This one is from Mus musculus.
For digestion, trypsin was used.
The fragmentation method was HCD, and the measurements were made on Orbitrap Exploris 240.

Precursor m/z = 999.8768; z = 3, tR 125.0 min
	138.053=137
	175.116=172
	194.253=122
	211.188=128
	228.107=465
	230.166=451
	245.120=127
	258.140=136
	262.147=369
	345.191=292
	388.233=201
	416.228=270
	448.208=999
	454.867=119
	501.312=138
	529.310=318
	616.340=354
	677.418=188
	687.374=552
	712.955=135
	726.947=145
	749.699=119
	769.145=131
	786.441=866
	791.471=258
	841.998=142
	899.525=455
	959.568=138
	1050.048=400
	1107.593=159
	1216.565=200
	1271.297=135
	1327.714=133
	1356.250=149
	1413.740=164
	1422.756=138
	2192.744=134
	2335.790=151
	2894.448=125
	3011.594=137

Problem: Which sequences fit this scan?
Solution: [+229.1629]-DALSAVLPK[+229.1629]VETVYTYLLDGESR [0.99]

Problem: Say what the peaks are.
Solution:
m/z 175.116: y1
m/z 230.166: whole tag
m/z 245.120: y2-NH3
m/z 258.140: int. SAV
m/z 262.147: y2
m/z 345.191: b1
m/z 388.233: a2
m/z 416.228: b2
m/z 448.208: y4
m/z 501.312: a3
m/z 529.310: b3
m/z 616.340: b4
m/z 677.418: b9^2
m/z 687.374: b5
m/z 726.947: b10^2
m/z 786.441: b6
m/z 791.471: b11^2
m/z 841.998: b12^2
m/z 899.525: b7
m/z 1050.048: y16^2
m/z 1216.565: y10

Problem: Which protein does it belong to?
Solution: cGMP-dependent 3',5'-cyclic phosphodiesterase (Pde2a, Q922S4), residues 67 to 89 (not unique: other genes encoding it, 1).